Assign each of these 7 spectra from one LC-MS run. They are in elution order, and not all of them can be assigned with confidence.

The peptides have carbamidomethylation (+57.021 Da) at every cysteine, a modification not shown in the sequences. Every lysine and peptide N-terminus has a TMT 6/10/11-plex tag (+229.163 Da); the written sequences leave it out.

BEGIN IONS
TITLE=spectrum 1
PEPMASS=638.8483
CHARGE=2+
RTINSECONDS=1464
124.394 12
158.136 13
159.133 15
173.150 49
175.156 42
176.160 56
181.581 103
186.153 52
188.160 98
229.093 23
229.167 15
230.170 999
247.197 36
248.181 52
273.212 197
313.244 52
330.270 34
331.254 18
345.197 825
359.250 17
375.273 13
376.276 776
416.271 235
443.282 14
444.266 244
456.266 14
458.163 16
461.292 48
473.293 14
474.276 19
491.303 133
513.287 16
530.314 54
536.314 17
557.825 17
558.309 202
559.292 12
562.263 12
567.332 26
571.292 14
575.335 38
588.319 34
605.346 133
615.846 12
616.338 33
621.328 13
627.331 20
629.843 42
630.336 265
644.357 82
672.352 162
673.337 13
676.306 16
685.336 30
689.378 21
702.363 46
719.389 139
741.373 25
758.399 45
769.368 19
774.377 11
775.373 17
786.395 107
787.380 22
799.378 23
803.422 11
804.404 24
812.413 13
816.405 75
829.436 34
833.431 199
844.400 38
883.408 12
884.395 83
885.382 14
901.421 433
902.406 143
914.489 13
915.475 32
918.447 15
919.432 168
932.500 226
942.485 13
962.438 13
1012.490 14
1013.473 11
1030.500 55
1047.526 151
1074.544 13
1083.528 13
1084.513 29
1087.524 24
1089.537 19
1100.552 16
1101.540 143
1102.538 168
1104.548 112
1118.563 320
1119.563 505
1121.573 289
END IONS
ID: DVNNNDK - highly likely, 95%
Mods: only the fixed ones | Molecular formula: C47[13C]8H91N13[15N]2O19 | Error: -0.3 ppm | Order not shown by the fragments: none
Peaks accounted for:
229.093 int NN
230.170 whole tag
345.197 b1
359.250 y1-NH3
376.276 y1
416.271 a2
444.266 b2
458.163 int NNND
473.293 y2-H2O
474.276 y2-NH3
491.303 y2
530.314 a3
558.309 b3
588.319 y3-NH3
605.346 y3
629.843 precursor-H2O^2
630.336 precursor-NH3^2
644.357 a4
672.352 b4
702.363 y4-NH3
719.389 y4
758.399 a5
769.368 b5-NH3
786.395 b5
816.405 y5-NH3
833.431 y5
883.408 b6-H2O
884.395 b6-NH3
901.421 b6
914.489 y6-H2O
915.475 y6-NH3
932.500 y6

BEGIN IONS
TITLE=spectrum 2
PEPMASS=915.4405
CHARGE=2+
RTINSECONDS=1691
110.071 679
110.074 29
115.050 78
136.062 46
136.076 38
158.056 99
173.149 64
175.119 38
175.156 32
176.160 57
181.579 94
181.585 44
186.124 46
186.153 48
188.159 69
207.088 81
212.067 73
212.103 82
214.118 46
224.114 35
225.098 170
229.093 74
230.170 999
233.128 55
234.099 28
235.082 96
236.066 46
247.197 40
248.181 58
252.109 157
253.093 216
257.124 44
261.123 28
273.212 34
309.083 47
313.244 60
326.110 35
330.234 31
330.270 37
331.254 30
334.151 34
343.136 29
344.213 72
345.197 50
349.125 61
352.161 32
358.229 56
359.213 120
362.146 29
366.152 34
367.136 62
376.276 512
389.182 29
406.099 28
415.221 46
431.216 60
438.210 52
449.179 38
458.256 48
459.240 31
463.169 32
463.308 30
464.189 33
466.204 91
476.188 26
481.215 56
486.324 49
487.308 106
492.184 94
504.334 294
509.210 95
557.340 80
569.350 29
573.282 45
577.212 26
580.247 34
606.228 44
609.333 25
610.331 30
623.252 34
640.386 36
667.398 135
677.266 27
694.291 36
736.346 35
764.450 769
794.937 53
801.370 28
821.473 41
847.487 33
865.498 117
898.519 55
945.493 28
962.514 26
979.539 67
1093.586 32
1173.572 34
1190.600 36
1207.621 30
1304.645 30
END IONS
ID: unidentified

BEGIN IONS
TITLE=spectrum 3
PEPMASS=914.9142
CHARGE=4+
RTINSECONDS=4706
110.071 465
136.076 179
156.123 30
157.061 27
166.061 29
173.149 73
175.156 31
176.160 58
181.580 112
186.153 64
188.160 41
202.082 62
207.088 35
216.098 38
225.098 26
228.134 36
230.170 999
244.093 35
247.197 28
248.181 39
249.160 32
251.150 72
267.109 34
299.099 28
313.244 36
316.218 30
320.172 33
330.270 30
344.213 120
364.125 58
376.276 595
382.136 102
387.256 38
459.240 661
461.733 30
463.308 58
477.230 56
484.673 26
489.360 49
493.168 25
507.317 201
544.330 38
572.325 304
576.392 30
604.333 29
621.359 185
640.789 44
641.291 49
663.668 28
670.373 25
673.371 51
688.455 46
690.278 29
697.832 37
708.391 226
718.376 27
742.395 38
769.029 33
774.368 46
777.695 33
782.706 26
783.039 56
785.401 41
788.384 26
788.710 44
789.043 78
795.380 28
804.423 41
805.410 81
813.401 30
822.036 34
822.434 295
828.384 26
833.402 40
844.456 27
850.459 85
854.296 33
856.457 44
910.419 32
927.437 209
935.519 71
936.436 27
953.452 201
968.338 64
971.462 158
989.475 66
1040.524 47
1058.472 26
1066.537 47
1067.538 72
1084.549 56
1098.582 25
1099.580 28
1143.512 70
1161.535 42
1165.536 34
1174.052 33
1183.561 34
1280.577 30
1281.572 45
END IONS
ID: unassigned

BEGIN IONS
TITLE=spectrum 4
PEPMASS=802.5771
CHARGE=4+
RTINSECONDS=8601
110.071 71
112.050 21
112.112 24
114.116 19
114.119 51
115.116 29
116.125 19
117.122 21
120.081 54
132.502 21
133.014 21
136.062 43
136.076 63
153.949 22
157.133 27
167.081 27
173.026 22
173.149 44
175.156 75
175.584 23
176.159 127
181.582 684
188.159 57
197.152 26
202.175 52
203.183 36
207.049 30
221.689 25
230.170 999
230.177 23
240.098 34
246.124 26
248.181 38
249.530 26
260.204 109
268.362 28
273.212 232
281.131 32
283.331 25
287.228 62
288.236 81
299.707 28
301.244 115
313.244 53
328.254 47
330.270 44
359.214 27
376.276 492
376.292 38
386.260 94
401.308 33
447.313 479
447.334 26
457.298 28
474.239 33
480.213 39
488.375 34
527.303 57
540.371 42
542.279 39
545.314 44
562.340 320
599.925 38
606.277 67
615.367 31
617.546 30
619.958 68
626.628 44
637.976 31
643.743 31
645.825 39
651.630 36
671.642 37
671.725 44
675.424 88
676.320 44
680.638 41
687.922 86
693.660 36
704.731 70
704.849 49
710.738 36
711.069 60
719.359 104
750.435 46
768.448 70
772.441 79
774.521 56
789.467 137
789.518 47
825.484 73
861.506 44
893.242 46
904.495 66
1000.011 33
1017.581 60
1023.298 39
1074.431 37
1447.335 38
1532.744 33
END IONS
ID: no reliable match

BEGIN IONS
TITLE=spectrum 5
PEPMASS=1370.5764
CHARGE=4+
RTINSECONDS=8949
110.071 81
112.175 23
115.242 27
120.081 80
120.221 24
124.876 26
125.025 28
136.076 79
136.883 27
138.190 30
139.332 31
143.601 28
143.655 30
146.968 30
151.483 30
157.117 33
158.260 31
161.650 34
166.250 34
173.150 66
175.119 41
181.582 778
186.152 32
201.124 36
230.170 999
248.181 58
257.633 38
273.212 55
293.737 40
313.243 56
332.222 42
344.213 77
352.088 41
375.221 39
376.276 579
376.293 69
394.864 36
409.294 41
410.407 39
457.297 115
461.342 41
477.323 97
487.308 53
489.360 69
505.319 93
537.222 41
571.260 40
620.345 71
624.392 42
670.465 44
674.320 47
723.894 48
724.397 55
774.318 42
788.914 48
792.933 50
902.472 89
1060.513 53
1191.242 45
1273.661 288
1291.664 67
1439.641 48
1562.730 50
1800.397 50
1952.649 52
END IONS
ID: not identified

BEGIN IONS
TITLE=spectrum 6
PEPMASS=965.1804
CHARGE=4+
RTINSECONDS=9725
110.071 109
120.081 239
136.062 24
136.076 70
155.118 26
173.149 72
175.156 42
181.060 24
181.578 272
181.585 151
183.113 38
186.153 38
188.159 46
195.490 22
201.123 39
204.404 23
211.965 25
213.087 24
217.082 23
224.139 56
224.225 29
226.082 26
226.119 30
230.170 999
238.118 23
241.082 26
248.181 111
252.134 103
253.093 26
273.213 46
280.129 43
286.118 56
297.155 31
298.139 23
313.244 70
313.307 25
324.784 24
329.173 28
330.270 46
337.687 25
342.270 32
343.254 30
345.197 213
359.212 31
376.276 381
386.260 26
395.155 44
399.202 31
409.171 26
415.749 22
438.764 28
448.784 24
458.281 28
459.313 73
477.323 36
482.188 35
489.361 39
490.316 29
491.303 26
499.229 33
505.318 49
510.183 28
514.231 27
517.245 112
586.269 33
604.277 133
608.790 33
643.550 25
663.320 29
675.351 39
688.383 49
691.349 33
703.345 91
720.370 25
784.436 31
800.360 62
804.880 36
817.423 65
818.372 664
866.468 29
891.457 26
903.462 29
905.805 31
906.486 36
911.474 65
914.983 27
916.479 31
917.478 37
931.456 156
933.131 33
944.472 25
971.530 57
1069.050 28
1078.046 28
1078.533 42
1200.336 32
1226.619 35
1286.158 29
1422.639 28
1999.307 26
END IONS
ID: no reliable match

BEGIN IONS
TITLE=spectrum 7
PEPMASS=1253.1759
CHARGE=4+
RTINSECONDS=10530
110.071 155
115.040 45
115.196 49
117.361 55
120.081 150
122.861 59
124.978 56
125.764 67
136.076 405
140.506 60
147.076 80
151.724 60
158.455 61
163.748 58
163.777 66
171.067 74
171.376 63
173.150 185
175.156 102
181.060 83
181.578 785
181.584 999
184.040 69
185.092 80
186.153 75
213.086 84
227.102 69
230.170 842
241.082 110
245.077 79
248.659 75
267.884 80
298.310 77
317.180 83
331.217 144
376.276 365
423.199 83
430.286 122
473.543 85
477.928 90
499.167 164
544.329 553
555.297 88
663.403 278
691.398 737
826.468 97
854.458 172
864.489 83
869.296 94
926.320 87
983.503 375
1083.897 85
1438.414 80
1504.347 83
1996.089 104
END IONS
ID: no peptide assigned

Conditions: The origin of the sample is Plasmodium falciparum 3D7. The sample: strain: 3D7 DiCre PP7-HA:loxP; material: schizonts (saponin-lysed parasite pellet); medium: RPMI 1640 with Albumax II in human erythrocytes; extract: SMOAC phosphopeptide enrichment, basic reversed-phase fractionation; tmt channels: vehicle (DMSO) vs rapamycin-induced PP7 disruption, 5 each; fraction: fraction 4. The protease here was trypsin. The mass spectrometer used was Orbitrap Eclipse, with HCD as the fragmentation method.